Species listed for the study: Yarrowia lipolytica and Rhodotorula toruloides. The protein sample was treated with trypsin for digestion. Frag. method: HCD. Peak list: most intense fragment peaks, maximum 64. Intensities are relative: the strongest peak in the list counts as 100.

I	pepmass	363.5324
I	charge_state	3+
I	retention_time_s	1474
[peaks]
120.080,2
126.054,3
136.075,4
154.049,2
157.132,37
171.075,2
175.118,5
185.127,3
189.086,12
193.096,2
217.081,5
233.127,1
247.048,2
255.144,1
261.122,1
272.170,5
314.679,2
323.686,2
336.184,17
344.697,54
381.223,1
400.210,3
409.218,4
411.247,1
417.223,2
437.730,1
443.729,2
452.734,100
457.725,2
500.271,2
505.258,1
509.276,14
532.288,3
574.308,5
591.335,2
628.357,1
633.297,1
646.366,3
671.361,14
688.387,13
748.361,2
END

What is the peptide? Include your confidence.
AISEPYRPR
Confidence in the match: 99%

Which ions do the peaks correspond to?
ion	m/z
immonium Y	136.08
a2	157.13
y1	175.12
b2	185.13
internal-SE-CO	189.09
internal-SE	217.08
internal-PY-CO	233.13
y2-NH3	255.14
internal-PY	261.12
y2	272.17
y5-NH3++	336.18
y5++	344.70
b7-H2O++	400.21
y3-NH3	411.25
internal-PYR	417.22
y7-H2O++	443.73
y7++	452.73
y8-H2O++	500.27
y8++	509.28
y4-NH3	574.31
y4	591.34
y5-NH3	671.36
y5	688.39

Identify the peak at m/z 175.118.
The signal at m/z 175.118 corresponds to y1, namely the last residue (R), charge 1+.

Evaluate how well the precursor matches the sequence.
The calculated value is m/z 363.5331, and the resulting error is -1.9 ppm.

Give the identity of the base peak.
Ion: y7++. m/z: 452.734. Corresponds to the last 7 residues (SEPYRPR), charge 2+.